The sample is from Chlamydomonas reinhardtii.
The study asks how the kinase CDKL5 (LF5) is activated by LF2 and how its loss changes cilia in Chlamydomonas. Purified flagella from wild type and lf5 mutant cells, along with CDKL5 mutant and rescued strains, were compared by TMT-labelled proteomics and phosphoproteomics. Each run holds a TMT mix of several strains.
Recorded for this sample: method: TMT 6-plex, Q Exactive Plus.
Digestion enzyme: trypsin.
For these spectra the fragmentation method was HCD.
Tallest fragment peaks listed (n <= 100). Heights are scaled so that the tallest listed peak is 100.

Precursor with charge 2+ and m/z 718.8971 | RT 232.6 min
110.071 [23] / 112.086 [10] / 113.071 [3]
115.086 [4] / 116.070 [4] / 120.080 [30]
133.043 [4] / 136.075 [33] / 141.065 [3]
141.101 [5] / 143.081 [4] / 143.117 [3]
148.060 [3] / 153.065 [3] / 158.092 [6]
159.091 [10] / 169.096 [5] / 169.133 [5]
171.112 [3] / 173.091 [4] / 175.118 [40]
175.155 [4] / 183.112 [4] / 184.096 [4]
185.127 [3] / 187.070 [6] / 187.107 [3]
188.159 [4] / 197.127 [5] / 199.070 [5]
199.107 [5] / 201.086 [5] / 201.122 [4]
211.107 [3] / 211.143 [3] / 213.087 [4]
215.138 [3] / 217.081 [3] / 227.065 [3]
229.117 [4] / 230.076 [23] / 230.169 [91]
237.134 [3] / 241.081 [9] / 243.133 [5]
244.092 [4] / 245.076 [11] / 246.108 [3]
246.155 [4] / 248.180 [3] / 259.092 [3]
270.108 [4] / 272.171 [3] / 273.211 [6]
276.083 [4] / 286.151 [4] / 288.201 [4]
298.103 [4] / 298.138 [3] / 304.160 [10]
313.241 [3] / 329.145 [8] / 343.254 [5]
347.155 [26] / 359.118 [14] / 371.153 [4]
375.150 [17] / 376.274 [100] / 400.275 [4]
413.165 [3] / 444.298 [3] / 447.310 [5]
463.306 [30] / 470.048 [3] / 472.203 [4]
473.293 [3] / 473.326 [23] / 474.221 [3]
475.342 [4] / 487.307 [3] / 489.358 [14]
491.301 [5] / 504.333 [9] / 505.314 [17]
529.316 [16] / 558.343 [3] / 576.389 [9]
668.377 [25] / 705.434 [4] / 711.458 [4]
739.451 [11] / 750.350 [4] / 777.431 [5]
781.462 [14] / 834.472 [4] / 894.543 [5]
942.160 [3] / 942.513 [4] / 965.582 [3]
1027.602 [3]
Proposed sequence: NDELALLYEK(tmt)
Posterior probability: 99%
Modifications: a TMT 6/10/11-plex tag on K10; Molecular formula: C62[13C]4H106N13[15N]O21; Calculated mass: 1435.7762 Da; Precursor error: +2.4 ppm; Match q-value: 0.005; Protein: Cilia- and flagella-associated protein 58 central coiled coil domain-containing protein (CHLRE_13g584400v5, A8HUA7); Order not fixed by the main ion series: N1-D2
Explained peaks: 376.274 -> y1, 230.169 -> intact tag, 136.075 -> imm(Y), 668.377 -> y3, 230.076 -> b2, 505.314 -> y2, 781.462 -> y4, 359.118 -> b3, 894.543 -> y5, 472.203 -> b4, 965.582 -> y6, 487.307 -> y2-18